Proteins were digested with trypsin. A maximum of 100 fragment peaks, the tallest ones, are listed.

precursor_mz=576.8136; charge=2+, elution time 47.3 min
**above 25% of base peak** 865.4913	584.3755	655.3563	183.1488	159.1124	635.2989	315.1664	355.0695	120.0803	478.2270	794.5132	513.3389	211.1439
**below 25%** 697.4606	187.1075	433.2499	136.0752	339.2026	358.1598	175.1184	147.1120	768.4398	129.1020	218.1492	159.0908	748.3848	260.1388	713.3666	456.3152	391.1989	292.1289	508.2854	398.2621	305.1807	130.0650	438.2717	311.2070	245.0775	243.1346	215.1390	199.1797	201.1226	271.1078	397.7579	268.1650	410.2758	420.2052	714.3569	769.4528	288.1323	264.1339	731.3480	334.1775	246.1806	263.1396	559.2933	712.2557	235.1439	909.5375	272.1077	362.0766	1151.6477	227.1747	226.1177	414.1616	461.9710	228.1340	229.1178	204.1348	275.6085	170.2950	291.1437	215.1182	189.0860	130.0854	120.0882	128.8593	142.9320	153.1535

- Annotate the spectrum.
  {"y1": 175.1184, "y4": 508.2854, "y5": 655.3563, "y6": 768.4398, "y7": 865.4913, "y7++": 433.2499, "b2": 288.1323, "a2": 260.1388, "int YAV": 334.1775, "imm(F)": 120.0803, "imm(Y)": 136.0752, "imm(W)": 159.0908}

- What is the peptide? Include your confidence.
  - WTPIFYAVR: 99%
Probable co-eluting peptide: LLEAYFDEISQDTGK, 3+, precursor 576.95. Ions: y1 147.1120, y2 204.1348, b2 227.1747, y3 305.1807, y4 420.2052, y6 635.2989, y7 748.3848